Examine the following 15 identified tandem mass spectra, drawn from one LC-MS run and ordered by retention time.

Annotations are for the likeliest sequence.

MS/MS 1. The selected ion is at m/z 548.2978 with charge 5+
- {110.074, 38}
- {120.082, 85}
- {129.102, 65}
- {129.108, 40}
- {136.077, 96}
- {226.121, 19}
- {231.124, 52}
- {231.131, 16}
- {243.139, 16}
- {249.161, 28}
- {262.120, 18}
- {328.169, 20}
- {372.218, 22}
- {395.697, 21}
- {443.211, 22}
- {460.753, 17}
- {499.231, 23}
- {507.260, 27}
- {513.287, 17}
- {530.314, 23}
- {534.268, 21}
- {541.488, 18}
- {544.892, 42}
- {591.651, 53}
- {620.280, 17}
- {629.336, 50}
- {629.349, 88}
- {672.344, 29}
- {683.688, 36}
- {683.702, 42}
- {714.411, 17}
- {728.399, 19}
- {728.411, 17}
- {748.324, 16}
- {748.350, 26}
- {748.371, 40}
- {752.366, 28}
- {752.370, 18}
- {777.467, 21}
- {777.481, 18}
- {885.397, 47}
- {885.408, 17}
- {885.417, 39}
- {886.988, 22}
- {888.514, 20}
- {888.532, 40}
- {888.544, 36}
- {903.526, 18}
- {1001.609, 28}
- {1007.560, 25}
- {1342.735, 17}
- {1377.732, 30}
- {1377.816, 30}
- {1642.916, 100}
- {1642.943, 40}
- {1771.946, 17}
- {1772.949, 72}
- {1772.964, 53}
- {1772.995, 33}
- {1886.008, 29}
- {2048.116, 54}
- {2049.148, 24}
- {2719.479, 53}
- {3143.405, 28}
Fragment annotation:
mz,ion
620.280,y5
748.350,y7 +GA
885.408,y8 +H
443.211,y8++
507.260,y9++ +K
1772.949,y15
886.988,y15++
591.651,y15+++
1886.008,y16 +I
629.349,y16+++
683.702,y17+++ +Y
129.102,b2++ +KK
672.344,b6-NH3
544.892,precursor-NH3^5
534.268,int EFTR
110.074,imm. H
120.082,imm. F
136.077,imm. Y
Top hit: KKGNFNYIEFTRILKHGAKDKDD
Certainty: 0.90

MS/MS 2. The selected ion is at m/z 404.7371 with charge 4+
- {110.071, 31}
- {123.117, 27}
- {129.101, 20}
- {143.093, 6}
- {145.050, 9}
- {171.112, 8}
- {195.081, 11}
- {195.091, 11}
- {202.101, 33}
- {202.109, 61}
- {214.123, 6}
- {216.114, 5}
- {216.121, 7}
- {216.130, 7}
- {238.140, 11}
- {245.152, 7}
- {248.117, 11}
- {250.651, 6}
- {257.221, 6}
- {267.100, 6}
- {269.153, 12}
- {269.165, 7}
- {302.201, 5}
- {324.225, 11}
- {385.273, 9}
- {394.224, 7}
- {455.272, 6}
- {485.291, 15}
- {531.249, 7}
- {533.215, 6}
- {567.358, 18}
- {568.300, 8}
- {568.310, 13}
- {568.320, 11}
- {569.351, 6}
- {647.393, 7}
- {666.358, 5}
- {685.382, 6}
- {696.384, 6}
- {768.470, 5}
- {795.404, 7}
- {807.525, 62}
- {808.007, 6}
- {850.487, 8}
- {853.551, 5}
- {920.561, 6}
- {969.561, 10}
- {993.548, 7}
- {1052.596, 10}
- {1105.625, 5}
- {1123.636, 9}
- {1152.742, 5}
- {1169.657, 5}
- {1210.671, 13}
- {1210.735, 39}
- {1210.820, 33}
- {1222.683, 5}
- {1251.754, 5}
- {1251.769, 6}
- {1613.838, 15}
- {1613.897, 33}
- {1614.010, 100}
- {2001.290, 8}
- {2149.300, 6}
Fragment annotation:
mz,ion
269.165,y2 +HL
568.310,y5 +AVE
1052.596,y10
1123.636,y11 +A
195.091,b2 +HG
394.224,b4 +AK
1105.625,y11-H2O
248.117,b3-H2O
238.140,b5-H2O++
110.071,imm. H
Top hit: HGAKVAAALTKAVEHL
Certainty: 0.90

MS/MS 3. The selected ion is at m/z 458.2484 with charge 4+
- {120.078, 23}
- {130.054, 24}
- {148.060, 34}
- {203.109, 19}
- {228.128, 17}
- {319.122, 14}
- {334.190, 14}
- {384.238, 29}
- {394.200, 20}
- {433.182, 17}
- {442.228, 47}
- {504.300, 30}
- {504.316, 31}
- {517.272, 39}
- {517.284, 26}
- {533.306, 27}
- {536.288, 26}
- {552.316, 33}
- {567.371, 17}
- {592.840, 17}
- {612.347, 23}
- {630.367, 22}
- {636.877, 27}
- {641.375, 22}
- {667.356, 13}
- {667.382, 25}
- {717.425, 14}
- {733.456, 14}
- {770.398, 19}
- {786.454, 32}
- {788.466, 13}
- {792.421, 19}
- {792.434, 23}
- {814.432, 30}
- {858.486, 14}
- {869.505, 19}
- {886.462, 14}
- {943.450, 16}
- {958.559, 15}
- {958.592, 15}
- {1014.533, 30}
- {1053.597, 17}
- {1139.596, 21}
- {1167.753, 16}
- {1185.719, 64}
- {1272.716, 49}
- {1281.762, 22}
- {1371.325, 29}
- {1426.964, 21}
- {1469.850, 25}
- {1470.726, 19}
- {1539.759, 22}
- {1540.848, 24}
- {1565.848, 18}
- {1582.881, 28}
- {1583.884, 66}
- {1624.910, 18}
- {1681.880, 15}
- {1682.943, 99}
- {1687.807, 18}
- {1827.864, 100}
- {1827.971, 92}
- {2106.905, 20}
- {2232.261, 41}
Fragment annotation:
mz,ion
148.060,y1 +E
517.272,y4 +RNV
630.367,y5 +I
504.300,b4
667.356,b5 +Y
334.190,b5++
814.432,b6 +F
1014.533,b8 +SL
536.288,b9++ +G
792.421,b13++
1682.943,b14 +V
612.347,y5-H2O
442.228,b7-H2O++
1565.848,b13-H2O
120.078,imm. F
Top hit: IPRHYFSLGEIRNVE
Certainty: 0.99

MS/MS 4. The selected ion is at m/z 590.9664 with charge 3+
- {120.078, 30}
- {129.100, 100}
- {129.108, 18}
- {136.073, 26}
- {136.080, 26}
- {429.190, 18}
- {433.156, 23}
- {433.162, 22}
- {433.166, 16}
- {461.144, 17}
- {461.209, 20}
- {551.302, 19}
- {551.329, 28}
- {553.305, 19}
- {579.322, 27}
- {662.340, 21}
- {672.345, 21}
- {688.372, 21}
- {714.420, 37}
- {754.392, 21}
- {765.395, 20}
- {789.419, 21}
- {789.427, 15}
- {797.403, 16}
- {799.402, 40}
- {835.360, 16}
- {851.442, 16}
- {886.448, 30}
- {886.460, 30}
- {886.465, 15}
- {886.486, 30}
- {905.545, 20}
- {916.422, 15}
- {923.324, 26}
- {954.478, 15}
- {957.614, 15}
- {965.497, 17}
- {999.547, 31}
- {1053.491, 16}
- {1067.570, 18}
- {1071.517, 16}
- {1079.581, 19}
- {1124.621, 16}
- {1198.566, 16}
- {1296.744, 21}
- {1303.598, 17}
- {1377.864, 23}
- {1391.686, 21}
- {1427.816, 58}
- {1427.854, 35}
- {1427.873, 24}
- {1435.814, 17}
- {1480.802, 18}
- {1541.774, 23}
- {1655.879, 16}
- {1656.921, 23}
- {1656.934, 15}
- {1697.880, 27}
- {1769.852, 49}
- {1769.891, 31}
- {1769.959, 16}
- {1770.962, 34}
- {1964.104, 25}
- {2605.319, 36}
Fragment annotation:
mz,ion
551.302,y5
688.372,y6 +H
789.419,y7 +T
886.465,y8 +P
999.547,y9 +L
579.322,y11++ +AS
672.345,y12++ +W
765.395,y13++ +W
Top hit: GPSWWASLPTHAAHRP
Certainty: 0.90

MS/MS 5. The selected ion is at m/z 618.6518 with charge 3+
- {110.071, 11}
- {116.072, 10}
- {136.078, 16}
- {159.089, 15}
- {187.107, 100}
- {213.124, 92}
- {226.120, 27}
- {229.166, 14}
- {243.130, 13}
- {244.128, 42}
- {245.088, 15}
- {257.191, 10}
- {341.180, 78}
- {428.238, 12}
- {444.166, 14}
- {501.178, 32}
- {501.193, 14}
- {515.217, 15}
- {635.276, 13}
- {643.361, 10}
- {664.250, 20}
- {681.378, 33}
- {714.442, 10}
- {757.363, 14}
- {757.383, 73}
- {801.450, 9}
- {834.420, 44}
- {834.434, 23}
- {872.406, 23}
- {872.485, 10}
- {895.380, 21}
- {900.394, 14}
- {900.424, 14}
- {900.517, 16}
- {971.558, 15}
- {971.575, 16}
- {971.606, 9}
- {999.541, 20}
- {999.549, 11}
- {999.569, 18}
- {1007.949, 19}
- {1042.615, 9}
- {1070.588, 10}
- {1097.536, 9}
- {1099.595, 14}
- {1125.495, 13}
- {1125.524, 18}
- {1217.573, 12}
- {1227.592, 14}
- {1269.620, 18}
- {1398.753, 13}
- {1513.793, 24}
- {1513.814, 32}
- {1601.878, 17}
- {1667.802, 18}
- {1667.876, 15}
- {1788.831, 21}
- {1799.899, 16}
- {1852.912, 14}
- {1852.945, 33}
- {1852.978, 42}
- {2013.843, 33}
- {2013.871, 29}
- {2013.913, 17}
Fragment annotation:
mz,ion
187.107,y2 +PA
244.128,y3 +G
341.180,y4 +P
643.361,b5
999.549,b8 +WAV
1070.588,b9 +A
1398.753,b13
757.383,b14++ +D
1667.802,b16 +PG
834.420,b16++
971.558,a8
159.089,imm. W
Top hit: RMKLNWAVAAGAEDPGPA
Certainty: 0.90

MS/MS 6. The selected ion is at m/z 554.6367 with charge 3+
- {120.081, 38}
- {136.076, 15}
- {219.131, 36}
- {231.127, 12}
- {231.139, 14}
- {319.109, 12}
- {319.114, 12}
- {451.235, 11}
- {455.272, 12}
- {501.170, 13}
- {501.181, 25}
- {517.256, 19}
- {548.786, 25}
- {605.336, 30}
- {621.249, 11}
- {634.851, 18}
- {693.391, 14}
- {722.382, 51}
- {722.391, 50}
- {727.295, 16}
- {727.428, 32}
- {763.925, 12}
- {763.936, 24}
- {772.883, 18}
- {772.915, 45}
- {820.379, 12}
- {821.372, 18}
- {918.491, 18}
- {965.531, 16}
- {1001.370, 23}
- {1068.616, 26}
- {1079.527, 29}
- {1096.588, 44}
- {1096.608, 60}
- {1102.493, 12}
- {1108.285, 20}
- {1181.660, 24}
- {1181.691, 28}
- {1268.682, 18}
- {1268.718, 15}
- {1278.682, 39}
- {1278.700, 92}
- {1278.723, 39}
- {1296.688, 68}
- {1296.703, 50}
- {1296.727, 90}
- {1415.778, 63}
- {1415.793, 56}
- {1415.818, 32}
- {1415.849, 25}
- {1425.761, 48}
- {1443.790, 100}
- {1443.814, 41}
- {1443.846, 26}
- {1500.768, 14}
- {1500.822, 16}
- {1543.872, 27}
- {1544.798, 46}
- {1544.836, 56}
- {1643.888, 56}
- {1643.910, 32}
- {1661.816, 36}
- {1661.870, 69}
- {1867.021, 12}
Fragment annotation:
mz,ion
219.131,y2 +TV
727.428,b6
1096.588,b10
548.786,b10++
605.336,b11++ +L
1296.703,b12 +S
1443.790,b13 +F
722.391,b13++
1544.836,b14 +T
772.915,b14++
120.081,b2-NH3++
965.531,b9-NH3
1278.700,b12-H2O
1425.761,b13-H2O
1268.718,a12
1415.778,a13
Top hit: RVSIRDSPANLSFTV
Certainty: 0.90

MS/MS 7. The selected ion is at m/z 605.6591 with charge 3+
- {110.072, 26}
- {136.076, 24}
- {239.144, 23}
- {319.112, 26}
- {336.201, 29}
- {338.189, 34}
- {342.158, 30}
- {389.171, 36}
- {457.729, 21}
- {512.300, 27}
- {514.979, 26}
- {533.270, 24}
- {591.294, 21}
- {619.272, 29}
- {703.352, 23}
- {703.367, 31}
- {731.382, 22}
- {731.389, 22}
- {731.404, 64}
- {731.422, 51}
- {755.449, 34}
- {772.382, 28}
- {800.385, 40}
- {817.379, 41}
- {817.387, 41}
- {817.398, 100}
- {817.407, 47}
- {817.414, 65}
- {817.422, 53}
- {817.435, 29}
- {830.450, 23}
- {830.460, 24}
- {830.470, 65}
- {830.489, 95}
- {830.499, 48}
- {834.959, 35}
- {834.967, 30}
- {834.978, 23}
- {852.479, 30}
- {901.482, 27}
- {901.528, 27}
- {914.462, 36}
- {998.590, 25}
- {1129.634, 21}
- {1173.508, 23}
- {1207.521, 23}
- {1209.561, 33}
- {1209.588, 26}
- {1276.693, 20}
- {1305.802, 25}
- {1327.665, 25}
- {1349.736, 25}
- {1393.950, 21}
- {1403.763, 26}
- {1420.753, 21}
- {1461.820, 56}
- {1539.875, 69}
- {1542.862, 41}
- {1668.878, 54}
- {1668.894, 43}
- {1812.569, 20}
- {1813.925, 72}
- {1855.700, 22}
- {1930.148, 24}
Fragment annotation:
mz,ion
731.404,y7
830.470,y8 +V
901.528,y9 +A
336.201,b3 +VVH
703.352,b6 +GFY
817.398,b7 +N
914.462,b8 +P
457.729,b8++
1327.665,b12
1668.878,b15 +IVE
834.959,b15++
731.382,y14-H2O++
800.385,b7-NH3
342.158,int HGF
110.072,imm. H
136.076,imm. Y
Top hit: VVHGFYNPAVSRIVEAG
Certainty: 0.99

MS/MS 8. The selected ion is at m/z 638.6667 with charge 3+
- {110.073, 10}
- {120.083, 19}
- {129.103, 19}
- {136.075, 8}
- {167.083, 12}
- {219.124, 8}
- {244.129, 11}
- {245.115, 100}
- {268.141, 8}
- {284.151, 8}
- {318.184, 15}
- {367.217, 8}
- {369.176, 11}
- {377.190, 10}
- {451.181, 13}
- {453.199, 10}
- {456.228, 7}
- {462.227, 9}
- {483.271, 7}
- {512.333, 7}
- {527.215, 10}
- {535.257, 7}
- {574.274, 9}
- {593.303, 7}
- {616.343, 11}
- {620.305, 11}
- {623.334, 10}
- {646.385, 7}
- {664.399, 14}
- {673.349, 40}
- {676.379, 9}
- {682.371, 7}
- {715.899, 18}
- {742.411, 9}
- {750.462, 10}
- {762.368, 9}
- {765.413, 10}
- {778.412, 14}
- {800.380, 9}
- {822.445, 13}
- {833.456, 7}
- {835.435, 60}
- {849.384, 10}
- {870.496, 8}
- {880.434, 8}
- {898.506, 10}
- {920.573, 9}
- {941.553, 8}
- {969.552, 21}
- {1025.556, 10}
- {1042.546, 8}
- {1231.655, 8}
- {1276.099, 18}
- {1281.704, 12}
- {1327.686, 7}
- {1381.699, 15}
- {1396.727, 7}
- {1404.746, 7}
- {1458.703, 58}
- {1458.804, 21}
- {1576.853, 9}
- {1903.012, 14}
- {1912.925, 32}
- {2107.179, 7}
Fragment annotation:
mz,ion
245.115,y2 +PE
318.184,b3 +VAF
870.496,b8
969.552,b9 +V
1231.655,b11 +FD
673.349,b12++ +N
778.412,b14++ +LP
835.435,b15++ +N
664.399,b6-H2O
1327.686,b12-H2O
110.073,imm. H
120.083,imm. F
Top hit: VAFVKHSTVFDNLPNPE
Certainty: 0.90

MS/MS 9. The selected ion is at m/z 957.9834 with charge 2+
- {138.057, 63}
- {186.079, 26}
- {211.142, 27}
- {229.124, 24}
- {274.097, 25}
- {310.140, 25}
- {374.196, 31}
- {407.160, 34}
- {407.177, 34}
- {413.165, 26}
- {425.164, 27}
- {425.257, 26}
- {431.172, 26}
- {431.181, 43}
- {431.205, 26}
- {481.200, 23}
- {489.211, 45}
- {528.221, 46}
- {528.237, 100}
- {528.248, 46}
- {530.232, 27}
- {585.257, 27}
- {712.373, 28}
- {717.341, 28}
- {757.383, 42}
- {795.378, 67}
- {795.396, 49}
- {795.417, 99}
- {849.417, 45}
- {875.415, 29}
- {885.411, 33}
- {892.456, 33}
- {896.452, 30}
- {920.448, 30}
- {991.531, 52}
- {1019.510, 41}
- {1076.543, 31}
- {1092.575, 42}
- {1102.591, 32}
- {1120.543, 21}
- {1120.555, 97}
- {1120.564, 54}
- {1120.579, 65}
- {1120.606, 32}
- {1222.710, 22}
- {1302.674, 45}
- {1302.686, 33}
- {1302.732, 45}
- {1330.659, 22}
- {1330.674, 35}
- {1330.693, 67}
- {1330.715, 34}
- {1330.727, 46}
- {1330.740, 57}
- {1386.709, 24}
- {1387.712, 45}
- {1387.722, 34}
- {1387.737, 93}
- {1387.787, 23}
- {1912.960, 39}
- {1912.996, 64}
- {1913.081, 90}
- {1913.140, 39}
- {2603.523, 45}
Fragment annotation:
mz,ion
528.237,y5
585.257,y6 +G
795.396,y8 +PL
896.452,y9 +T
431.181,b4
849.417,b7 +VYR
920.448,b8 +A
1019.510,b9 +V
1120.564,b10 +T
1330.693,b12 +PL
1387.722,b13 +G
413.165,b4-H2O
892.456,a8
991.531,a9
1092.575,a10
310.140,int PPD
Top hit: SDVEVYRAVTPLGPPDAE
Certainty: 0.90

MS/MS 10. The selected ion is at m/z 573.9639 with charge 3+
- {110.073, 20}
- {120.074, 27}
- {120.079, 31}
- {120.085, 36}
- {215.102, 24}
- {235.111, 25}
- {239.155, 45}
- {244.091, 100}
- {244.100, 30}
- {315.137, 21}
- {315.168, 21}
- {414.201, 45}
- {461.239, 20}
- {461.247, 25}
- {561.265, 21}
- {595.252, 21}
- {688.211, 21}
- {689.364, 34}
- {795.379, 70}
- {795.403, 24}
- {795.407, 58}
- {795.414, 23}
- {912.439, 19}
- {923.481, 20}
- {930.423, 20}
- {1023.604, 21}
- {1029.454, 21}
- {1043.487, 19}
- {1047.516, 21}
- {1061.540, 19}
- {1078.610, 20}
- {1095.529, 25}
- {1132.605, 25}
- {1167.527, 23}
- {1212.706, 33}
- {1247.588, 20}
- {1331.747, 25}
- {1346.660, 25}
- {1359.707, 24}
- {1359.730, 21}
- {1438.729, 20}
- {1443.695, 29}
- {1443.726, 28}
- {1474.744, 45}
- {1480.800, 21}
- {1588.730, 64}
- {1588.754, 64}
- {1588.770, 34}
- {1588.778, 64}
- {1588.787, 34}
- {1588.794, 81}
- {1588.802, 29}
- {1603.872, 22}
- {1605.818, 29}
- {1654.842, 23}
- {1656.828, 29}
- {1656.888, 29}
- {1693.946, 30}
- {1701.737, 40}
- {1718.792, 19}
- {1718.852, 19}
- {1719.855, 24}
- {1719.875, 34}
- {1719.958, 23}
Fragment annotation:
mz,ion
795.379,y7
689.364,y12++
244.091,b3 +AGD
414.201,b5 +VA
561.265,b6 +F
1359.707,b13
1474.744,b14 +D
1588.778,b15 +N
1719.875,precursor
110.073,imm. H
120.079,imm. F
Top hit: AGDVAFVKHSTVFDNL
Certainty: 0.99

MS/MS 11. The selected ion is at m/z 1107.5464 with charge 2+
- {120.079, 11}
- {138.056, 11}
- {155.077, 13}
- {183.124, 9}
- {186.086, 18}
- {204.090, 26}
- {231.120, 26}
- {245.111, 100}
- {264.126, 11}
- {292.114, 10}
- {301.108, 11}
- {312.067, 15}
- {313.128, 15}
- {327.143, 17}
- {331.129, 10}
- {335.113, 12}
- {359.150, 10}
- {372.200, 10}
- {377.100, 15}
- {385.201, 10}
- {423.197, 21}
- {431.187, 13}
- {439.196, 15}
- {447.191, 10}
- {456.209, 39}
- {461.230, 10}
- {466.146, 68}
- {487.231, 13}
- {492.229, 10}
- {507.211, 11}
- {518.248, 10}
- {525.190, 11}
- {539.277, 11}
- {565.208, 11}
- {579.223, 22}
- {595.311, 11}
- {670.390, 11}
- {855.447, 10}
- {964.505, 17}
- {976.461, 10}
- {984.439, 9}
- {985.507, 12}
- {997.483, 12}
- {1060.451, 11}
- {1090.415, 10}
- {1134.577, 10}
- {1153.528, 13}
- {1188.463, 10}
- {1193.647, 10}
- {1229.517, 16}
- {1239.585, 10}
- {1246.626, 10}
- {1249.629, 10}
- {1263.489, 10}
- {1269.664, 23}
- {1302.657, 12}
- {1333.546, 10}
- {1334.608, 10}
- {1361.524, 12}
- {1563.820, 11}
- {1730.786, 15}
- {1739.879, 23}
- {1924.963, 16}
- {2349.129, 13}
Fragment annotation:
mz,ion
245.111,y2 +PE
359.150,y3 +N
456.209,y4 +P
186.086,b3 +GAG
1269.664,b13
985.507,b19++
964.505,b10-H2O
120.079,imm. F
Top hit: GAGDVAFVKHSTVFDNLPNPE
Certainty: 0.90

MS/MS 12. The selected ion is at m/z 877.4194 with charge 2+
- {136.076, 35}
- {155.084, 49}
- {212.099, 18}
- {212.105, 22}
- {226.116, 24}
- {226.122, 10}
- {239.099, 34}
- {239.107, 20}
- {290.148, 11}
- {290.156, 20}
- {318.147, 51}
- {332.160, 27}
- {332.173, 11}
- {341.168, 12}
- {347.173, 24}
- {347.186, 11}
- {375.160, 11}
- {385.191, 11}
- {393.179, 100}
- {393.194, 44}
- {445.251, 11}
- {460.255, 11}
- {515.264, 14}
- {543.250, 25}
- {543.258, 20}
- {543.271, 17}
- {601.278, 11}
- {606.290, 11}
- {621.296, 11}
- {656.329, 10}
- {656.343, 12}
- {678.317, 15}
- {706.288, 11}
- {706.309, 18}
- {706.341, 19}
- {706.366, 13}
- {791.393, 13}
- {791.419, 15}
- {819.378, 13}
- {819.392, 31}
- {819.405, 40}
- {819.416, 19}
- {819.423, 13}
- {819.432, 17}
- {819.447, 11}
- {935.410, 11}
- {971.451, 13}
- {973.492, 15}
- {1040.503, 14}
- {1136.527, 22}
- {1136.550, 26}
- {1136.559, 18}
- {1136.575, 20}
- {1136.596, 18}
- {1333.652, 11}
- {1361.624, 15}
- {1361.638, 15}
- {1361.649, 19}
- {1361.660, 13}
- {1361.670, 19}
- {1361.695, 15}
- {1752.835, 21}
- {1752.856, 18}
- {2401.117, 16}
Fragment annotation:
mz,ion
239.099,y2 +YG
393.179,y4 +PG
935.410,y9
656.343,b7
819.405,b8 +Y
973.492,b10 +PG
1136.550,b11 +Y
1361.649,b13 +PQ
212.105,int PGG
318.147,int GYP
332.160,int YPA
543.258,int PGYPQ
136.076,imm. Y
Top hit: LPGGYPAYPGYPQPGYG
Certainty: 0.90

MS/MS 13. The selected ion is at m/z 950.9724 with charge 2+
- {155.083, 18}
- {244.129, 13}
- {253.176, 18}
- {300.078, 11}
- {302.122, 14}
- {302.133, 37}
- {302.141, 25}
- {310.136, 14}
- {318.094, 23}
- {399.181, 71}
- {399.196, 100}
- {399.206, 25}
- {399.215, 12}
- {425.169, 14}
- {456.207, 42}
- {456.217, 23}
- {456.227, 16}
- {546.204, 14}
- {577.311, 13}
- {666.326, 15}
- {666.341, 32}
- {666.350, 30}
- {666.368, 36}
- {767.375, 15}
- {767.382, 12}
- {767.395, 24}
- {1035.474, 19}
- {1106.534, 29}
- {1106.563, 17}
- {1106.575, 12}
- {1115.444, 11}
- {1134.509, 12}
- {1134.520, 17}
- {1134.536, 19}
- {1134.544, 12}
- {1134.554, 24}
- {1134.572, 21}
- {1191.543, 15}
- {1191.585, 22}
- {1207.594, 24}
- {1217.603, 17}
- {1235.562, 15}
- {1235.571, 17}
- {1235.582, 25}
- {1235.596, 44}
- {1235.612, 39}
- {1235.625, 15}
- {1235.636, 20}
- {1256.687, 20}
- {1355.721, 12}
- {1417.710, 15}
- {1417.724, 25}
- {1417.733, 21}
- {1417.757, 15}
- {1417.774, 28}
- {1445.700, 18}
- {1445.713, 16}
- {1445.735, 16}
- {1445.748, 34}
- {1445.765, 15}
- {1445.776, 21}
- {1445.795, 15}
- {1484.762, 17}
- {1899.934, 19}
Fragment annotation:
mz,ion
302.133,y3 +PDA
399.181,y4 +P
456.207,y5 +G
666.350,y7 +PL
767.395,y8 +T
1256.687,y12
1355.721,y13 +V
1484.762,y14 +E
318.094,b3 +DSD
546.204,b5 +VE
1035.474,b9
1134.544,b10 +V
1235.596,b11 +T
1445.735,b13 +PL
300.078,b3-H2O
1217.603,b11-H2O
1207.594,a11
1417.733,a13
Top hit: DSDVEVYRAVTPLGPPDA
Certainty: 0.99

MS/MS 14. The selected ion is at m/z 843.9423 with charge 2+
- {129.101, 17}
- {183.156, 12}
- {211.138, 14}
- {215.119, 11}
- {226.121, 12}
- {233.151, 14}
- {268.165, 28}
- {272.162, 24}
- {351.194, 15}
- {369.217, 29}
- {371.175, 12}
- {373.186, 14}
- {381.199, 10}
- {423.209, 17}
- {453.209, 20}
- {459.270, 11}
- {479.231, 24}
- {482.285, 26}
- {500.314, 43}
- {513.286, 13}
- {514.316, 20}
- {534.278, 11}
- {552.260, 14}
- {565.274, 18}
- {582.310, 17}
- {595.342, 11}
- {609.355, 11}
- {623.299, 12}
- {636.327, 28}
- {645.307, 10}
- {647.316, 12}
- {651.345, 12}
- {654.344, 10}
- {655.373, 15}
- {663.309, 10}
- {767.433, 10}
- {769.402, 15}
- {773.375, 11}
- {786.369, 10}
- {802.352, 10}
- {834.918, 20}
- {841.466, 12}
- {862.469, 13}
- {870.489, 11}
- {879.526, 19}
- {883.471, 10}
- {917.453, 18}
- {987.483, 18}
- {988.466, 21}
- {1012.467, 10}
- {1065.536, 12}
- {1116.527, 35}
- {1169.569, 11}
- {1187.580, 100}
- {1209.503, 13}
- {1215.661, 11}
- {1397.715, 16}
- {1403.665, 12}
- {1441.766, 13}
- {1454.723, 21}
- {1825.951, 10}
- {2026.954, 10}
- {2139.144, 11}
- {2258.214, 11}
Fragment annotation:
mz,ion
233.151,y2 +TL
500.314,y5 +PLG
552.260,b5
917.453,b10
988.466,b11 +A
1116.527,b13 +GA
1187.580,b14 +A
1397.715,b16 +PL
1454.723,b17 +G
272.162,y3-H2O
1169.569,b14-H2O
834.918,precursor-H2O++
268.165,int PLG
369.217,int PLGT
Top hit: VPEPEPGPGGAGAAPLGTL
Certainty: 0.90

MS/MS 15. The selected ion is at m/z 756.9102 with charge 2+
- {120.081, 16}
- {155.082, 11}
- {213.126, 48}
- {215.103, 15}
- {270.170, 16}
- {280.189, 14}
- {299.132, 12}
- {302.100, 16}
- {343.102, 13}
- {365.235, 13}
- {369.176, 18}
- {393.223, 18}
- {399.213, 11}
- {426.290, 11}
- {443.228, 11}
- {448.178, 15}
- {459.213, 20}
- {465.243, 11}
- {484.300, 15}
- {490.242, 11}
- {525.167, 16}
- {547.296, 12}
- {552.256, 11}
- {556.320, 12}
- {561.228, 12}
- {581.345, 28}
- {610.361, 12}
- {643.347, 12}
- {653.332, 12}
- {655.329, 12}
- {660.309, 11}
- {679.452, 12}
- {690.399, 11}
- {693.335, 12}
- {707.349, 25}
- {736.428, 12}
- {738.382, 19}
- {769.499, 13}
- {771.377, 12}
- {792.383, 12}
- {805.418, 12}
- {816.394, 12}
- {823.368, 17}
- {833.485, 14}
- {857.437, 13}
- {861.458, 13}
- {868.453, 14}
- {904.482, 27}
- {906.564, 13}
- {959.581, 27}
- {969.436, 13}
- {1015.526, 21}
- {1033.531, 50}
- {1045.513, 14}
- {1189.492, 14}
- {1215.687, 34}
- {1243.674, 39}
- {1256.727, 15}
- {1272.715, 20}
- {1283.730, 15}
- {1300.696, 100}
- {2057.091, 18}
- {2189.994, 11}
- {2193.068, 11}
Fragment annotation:
mz,ion
213.126,y2 +PP
215.103,b2 +DV
1033.531,b9
1243.674,b11 +PL
1300.696,b12 +G
690.399,y13-H2O++
816.394,b7-NH3
1015.526,b9-H2O
1215.687,a11
Top hit: DVEVYRAVTPLGPP
Certainty: 0.90

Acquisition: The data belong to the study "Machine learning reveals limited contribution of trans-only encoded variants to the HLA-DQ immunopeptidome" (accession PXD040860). Sample organism: Homo sapiens. No protease was used to prepare these peptides. Mass spectrometer: TripleTOF 5600.